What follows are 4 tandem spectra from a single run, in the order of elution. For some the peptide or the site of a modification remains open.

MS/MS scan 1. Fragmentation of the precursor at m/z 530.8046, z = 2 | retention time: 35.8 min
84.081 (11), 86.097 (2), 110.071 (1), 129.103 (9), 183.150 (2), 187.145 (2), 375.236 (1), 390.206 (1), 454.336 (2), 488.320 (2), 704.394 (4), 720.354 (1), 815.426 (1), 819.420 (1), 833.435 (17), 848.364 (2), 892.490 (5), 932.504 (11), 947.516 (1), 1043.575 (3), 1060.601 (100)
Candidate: KVESELRSI
Reliability: 55%
Not ruled out: KVELSESRL (confidence 40%)
Different peptides fit this precursor.
Ion assignments (top candidate): 84.081 Imm-K-NH3, 86.097 Imm-L/I, 375.236 y3, 488.320 y4, 704.394 y6, 815.426 y7-H2O, 833.435 y7, 932.504 y8, 1060.601 precursor

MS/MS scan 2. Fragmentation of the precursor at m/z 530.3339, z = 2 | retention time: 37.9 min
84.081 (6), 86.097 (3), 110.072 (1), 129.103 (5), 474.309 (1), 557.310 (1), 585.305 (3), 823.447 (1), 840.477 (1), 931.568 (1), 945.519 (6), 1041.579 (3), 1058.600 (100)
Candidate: KAIIKPQYV
Reliability: 60%
Ion assignments: 84.081 Imm-K-NH3, 86.097 Imm-L/I, 931.568 y8

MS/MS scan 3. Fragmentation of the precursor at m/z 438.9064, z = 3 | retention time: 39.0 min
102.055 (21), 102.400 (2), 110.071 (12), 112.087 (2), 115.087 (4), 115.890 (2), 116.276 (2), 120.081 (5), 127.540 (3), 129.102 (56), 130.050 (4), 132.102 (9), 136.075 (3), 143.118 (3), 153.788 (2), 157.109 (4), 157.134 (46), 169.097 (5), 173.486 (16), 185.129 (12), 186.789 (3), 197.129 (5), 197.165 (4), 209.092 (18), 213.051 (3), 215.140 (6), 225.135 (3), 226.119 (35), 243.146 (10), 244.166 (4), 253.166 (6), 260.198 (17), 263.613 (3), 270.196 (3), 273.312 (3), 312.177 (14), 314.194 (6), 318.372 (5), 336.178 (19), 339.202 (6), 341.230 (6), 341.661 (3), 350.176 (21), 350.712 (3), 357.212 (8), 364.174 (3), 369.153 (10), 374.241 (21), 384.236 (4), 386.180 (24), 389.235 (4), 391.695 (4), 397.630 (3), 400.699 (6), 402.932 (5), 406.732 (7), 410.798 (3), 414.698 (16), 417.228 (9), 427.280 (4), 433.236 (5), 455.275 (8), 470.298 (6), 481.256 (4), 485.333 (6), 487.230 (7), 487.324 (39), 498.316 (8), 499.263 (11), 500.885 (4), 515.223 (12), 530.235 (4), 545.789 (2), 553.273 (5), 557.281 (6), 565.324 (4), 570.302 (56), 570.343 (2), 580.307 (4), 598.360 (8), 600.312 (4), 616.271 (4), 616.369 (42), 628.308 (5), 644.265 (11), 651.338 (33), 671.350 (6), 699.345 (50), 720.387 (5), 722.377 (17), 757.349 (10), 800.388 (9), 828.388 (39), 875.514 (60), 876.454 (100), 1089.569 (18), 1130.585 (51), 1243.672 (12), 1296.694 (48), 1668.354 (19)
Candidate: AIRNDEELNKL
Reliability: 99%
Modifications: none; Theoretical neutral mass: 1313.6939 Da; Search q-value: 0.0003
Ion assignments: 102.055 Imm-E, 112.087 Imm-R-NH3, 132.102 y1, 157.134 a2, 185.129 b2, 244.166 y4 2+, 260.198 y2, 341.230 b3, 341.661 b6-NH3 2+, 350.176 b6 2+, 357.212 y3-NH3, 374.241 y3, 384.236 IRN internal, 386.180 RND internal, 414.698 b7 2+, 427.280 a4, 433.236 precursor-NH3 3+, 455.275 b4, 470.298 y4-NH3, 487.324 y4, 499.263 IRND internal, 515.223 RNDE internal, 553.273 b5-NH3, 557.281 y9-NH3 2+, 570.302 b5, 598.360 y5-H2O, 616.369 y5, 671.350 a6, 699.345 b6, 800.388 a7, 828.388 b7, 1130.585 y9, 1243.672 y10

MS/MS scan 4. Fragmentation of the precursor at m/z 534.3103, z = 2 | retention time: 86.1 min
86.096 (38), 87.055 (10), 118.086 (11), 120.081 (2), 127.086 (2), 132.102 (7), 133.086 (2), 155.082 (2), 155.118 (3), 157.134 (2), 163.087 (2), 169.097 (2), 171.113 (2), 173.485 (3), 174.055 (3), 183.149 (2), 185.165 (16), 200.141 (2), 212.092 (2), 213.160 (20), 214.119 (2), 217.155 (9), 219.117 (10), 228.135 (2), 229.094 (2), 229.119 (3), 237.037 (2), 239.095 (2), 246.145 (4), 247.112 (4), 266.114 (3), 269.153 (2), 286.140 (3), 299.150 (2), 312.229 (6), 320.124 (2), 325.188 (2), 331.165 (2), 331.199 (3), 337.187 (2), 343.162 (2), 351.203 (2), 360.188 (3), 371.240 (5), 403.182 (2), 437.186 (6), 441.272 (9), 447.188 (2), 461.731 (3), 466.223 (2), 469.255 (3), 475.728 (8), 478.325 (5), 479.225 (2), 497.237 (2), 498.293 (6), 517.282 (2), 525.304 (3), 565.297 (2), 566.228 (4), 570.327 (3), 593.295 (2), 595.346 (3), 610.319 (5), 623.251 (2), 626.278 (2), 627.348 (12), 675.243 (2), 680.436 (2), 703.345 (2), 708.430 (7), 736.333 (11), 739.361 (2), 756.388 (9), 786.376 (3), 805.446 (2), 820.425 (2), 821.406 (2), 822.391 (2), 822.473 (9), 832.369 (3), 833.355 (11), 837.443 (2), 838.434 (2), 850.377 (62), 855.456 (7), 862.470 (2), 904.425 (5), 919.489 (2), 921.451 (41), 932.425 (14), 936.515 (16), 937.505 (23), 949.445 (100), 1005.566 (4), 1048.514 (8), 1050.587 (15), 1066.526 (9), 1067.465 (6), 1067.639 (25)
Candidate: VLVEGPLNNL
Reliability: 99%
Modifications: none; Theoretical neutral mass: 1066.6023 Da; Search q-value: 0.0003
Ion assignments: 86.096 Imm-L/I, 87.055 Imm-N, 132.102 y1, 185.165 a2, 213.160 b2, 228.135 y2-H2O, 229.119 y2-NH3, 246.145 y2, 286.140 VEG internal, 312.229 b3, 325.188 PLN internal, 343.162 y3-NH3, 360.188 y3, 441.272 b4, 498.293 b5, 525.304 precursor-H2O 2+, 570.327 y5, 595.346 b6, 610.319 y6-NH3, 627.348 y6, 680.436 a7, 708.430 b7, 739.361 y7-NH3, 756.388 y7, 805.446 b8-NH3, 822.473 b8, 837.443 y8-H2O, 838.434 y8-NH3, 855.456 y8, 919.489 b9-NH3, 936.515 b9

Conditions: The sample was obtained from Homo sapiens. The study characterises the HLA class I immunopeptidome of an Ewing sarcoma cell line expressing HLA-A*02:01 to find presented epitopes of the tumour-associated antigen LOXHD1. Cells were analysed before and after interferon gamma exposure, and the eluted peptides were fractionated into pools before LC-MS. Conditions of this sample: run type: fraction series; strain: SK-N-MC expressing HLA-A*02:01; material: cells; health: Ewing sarcoma; treatment: untreated; extract: HLA class I peptides (bb7.2 immunoprecipitation); fraction: 6. Prep note: protease digestion skipped. Data acquired on Orbitrap Fusion.